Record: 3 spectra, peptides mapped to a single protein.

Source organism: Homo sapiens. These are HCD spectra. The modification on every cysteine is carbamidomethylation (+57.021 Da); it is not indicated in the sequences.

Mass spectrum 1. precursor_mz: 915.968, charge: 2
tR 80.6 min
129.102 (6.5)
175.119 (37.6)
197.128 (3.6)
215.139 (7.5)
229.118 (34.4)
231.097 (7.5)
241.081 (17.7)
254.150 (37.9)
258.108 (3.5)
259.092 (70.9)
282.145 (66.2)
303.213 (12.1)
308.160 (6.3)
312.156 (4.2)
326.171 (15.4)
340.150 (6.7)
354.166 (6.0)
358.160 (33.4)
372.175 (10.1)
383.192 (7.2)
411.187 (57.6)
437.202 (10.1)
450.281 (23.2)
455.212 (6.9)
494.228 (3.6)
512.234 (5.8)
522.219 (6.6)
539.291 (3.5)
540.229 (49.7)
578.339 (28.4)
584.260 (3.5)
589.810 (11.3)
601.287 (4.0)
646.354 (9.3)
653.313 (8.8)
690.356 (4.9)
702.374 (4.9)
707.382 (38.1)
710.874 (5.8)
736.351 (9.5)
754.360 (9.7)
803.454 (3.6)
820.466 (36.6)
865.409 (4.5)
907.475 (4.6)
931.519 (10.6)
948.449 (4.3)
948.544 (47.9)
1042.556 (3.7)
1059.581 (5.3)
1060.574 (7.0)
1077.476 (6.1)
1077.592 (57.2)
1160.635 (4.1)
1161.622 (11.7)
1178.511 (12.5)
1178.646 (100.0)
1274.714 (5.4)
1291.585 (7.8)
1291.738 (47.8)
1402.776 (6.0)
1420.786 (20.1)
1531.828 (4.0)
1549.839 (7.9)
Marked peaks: 175.119 y1 +R, 303.213 y2 +K, 450.281 y3 +F, 578.339 y4 +Q, 707.382 y5 +E, 820.466 y6 +L, 539.291 y8++ +EQ, 589.810 y9++ +T, 646.354 y10++ +L, 710.874 y11++ +E, 282.145 b3 +(-17.03)-QAV, 411.187 b4 +E, 540.229 b5 +E, 653.313 b6 +L, 754.360 b7 +T, 690.356 y5-NH3, 522.219 b5-H2O, 736.351 b7-H2O, 254.150 a3, 383.192 a4, 512.234 a5, 197.128 int LT-H2O, 215.139 int LT, 229.118 int VE, 231.097 int TE, 241.081 int EE-H2O, 258.108 int EQ, 259.092 int EE, 340.150 int VEE-H2O, 354.166 int EEL-H2O, 358.160 int VEE, 372.175 int EEL
Matches:
1. (-17.03)-QAVEELTEQLEQFKR: 99%

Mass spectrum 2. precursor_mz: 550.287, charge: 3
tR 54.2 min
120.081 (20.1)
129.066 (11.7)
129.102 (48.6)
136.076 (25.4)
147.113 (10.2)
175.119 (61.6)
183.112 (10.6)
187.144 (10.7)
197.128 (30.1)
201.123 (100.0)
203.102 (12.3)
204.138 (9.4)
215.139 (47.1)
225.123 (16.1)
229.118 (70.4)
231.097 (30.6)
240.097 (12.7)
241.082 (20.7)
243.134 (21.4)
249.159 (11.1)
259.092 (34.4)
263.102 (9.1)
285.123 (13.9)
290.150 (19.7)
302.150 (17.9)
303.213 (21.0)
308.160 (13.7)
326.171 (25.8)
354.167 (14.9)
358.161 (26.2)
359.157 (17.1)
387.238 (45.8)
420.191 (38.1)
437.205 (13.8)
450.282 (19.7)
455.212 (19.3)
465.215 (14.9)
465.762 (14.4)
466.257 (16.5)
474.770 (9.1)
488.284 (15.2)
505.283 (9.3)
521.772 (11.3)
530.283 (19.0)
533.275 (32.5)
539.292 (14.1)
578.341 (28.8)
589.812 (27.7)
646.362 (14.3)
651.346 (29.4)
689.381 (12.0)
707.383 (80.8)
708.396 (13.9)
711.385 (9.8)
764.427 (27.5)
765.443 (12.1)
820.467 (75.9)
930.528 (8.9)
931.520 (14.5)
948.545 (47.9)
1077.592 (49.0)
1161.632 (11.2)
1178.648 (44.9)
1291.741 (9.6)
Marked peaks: 175.119 y1 +R, 303.213 y2 +K, 450.282 y3 +F, 578.341 y4 +Q, 707.383 y5 +E, 820.467 y6 +L, 474.770 y7++ +Q, 539.292 y8++ +E, 589.812 y9++ +T, 229.118 b2 +VE, 358.161 b3 +E, 465.762 y7-H2O++, 466.257 y7-NH3++, 530.283 y8-H2O++, 201.123 a2, 187.144 int LT-CO, 197.128 int LT-H2O, 203.102 int TE-CO, 215.139 int LT, 225.123 int EL-H2O, 231.097 int TE, 241.082 int EE-H2O, 243.134 int EL, 259.092 int EE, 359.157 int TEQ, 533.275 int EQFK, 120.081 Imm-F
Matches:
1. VEELTEQLEQFKR: 99%

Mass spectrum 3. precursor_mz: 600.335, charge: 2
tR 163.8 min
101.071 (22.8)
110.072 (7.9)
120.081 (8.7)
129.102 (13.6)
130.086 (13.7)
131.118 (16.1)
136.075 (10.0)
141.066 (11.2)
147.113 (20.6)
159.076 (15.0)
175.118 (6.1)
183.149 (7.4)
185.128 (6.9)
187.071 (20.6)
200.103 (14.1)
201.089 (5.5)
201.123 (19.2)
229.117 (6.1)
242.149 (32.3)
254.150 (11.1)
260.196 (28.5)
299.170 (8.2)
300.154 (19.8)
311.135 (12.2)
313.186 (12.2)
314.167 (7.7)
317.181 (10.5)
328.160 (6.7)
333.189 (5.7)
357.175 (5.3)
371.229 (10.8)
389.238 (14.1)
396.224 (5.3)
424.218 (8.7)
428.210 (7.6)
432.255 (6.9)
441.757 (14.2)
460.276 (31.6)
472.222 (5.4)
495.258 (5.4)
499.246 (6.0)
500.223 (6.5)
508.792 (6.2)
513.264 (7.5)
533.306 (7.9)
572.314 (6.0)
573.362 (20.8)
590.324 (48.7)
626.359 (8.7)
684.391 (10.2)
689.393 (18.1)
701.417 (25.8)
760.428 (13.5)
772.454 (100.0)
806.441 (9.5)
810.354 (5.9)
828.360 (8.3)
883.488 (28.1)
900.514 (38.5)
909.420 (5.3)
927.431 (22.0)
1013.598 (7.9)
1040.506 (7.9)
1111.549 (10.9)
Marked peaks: 147.113 y1 +K, 260.196 y2 +L, 389.238 y3 +E, 460.276 y4 +A, 573.362 y5 +I, 701.417 y6 +Q, 772.454 y7 +A, 900.514 y8 +Q, 1013.598 y9 +L, 187.071 b2 +AD, 300.154 b3 +L, 428.210 b4 +Q, 499.246 b5 +A, 129.102 y1-H2O, 130.086 y1-NH3, 371.229 y3-H2O, 684.391 y6-NH3, 883.488 y8-NH3, 441.757 y8-H2O++, 159.076 a2, 185.128 int IA, 200.103 int QA, 201.123 int DL-CO, 229.117 int DL, 242.149 int LQ, 313.186 int LQA, 328.160 int QAQ, 357.175 int DLQ, 101.071 Imm-Q
Matches:
1. ADLQAQIAELK: 99%

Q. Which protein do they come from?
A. Myosin-11 (MYH11, P35749).